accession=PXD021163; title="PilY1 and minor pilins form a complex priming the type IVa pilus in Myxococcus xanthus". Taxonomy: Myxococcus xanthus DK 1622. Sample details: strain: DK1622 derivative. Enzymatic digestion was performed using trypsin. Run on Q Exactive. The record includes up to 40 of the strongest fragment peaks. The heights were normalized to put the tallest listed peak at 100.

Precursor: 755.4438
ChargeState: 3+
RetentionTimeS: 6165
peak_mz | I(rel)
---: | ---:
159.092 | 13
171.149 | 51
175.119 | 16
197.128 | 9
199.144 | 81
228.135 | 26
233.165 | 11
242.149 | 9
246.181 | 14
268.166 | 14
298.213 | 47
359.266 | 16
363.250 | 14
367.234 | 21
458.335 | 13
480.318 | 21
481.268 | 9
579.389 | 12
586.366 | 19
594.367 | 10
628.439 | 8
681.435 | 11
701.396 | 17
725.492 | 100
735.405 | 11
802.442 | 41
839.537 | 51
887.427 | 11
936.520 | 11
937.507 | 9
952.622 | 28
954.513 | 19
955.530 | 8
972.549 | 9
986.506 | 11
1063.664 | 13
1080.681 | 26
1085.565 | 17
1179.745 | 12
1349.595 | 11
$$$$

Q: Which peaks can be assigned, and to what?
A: y2 +VK = 246.181, y3 +I = 359.266, y4 +V = 458.335, y6 +GL = 628.439, y7 +P = 725.492, y7++ = 363.250, y8 +N = 839.537, y9 +L = 952.622, y10 +Q = 1080.681, y11 +V = 1179.745, b2 +VV = 199.144, b3 +V = 298.213, b7 = 681.435, b11 = 1085.565, b10-H2O = 936.520, b10-NH3 = 937.507, a2 = 171.149, NL internal = 228.135, QL internal = 242.149, PGL internal = 268.166, PGLV internal = 367.234, PGLVI internal = 480.318, PGLVIV internal = 579.389

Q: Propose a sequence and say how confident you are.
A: VVVVGNLESGMVQLNPGLVIVK
Certainty: confident, 99%
Not ruled out: nothing close
Probably mixed in: STWNFHLGGEYGITDALQVR, 3+, precursor 755.37. Ions: y1 = 175.119, y5 = 586.366, y6 = 701.396, y7 = 802.442, y9 = 972.549, b12 = 1349.595